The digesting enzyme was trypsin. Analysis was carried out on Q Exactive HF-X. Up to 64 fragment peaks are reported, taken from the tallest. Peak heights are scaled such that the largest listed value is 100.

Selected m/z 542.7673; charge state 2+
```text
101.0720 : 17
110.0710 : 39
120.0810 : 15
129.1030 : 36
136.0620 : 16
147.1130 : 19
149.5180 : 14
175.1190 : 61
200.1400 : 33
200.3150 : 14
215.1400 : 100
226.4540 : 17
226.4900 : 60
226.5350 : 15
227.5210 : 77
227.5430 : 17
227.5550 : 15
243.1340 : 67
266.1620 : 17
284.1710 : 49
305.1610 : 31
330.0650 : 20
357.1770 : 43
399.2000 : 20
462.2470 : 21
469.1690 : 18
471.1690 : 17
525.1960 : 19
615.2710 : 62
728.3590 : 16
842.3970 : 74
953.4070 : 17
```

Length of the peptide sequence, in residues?
The peptide has 9 residues.

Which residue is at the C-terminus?
Residue: lysine (K).

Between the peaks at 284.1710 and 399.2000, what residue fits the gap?
The gap amounts to 115.0290; the matching residue is aspartate (D) at residue mass 115.0269.

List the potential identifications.
LENITDDHK
Reliability: very high

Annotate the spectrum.
  147.1130 y1
  284.1710 y2
  399.2000 y3
  615.2710 y5
  728.3590 y6
  842.3970 y7
  243.1340 b2
  357.1770 b3
  129.1030 y1-18
  266.1620 y2-18
  215.1400 a2
  469.1690 int(TDDH)
  110.0710 imm H

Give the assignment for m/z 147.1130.
The peak at m/z 147.1130 comes from y1, that is, the last residue (K), charge 1+.

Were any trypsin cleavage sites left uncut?
Missed cleavages: none.

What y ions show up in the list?
y1, y2, y3, y5, y6 and y7.

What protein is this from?
Interferon-induced protein with tetratricopeptide repeats 5 (IFIT5, Q13325), residues 367 to 375.